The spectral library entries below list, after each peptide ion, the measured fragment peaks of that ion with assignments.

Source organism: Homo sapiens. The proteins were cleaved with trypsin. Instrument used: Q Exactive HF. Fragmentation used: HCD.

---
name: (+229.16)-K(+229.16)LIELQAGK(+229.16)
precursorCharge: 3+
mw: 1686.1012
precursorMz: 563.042
mz: [110.072,173.150,208.107,230.170,230.176,280.220,294.218,315.259,336.762,343.254,350.760,376.276,393.304,407.301,412.276,433.297,457.825,471.823,473.329,504.334,514.367,528.365,536.879,546.394,587.428,592.395,615.366,632.393,700.512,745.477,765.495,765.995,766.998,788.520,813.596,874.519,881.456,942.639,1055.722,1378.870]
intensity: [31,9,8,100,9,26,37,7,44,9,52,26,33,35,7,47,32,72,30,54,12,18,12,7,21,17,15,23,13,20,8,9,14,9,10,14,9,20,7,7]
label: [null,null,null,"tag ion",null,null,"b1 2+",null,null,null,"b2 2+","y1",null,"b3 2+",null,"y2",null,"b4 2+",null,"y3",null,"b5 2+",null,null,"b1","b6 2+","y4-NH3","y4","b2","y5",null,null,null,null,"b3","y6",null,"b4","b5",null]
Reliability: very strong, 99%

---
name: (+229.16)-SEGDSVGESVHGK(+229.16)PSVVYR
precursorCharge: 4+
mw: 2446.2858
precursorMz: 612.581
mz: [110.072,136.076,159.113,175.119,187.071,195.088,230.170,230.177,256.093,317.202,358.236,376.276,415.287,446.245,503.266,530.313,539.334,567.845,580.377,580.856,581.357,604.329,618.293,636.375,677.330,687.315,705.325,720.404,729.425,776.399,804.394,822.457,861.415,990.457,1003.580,1007.587,1059.478,1065.677,1077.489,1134.684]
intensity: [55,8,8,26,10,10,68,14,8,12,8,10,12,14,11,8,8,52,9,22,100,9,86,45,13,27,74,44,10,9,18,17,20,14,9,11,11,16,11,12]
label: ["imm. H","imm. Y",null,"y1","int EG","int HG","tag ion",null,null,"b1",null,null,"int GK(+229.16)","b2","b3",null,"y7 2+","y8 2+",null,null,null,null,"b4","y9 2+","a5","b5-H2O","b5","y6","y11 2+","a6","b6","y13 2+","b7","b8",null,null,"b9-H2O",null,"b9","y8"]
Reliability: very strong, 99%